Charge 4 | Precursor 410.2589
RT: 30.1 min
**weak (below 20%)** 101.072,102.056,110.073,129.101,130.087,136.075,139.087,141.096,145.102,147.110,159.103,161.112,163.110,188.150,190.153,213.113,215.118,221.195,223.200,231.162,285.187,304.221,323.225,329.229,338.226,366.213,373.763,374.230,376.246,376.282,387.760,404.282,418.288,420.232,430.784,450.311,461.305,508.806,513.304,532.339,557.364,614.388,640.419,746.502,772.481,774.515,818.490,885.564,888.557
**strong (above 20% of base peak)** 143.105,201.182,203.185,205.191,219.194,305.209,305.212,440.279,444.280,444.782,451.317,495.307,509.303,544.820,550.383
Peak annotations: 451.317 = y1; 509.303 = b6++; 444.782 = b5++; 544.820 = b7++; 305.212 = tag ion; 550.383 = y2; 888.557 = b5; 387.760 = b4++; 102.056 = E immonium; 338.226 = b3++; 557.364 = b2-NH3; 231.162 = b1++; 774.515 = b4
Interpretation: (itraq8)-RLTVNEAVK(itraq8)
Posterior probability: 99%
Chemical formula: C58[13C]14H128N20[15N]2O20
Explained intensity: 36%
Bond coverage: 7 of 8
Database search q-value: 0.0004
Species: Homo sapiens
Observed mass: 1637.006 Da
Residues the ladder does not order: L2-T3

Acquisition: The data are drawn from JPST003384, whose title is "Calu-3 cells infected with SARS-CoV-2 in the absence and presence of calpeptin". Sample origin: Homo sapiens. Recorded for this sample: strain: Calu-3; material: cells. The protease used was trypsin. Instrument for these spectra: TripleTOF 5600.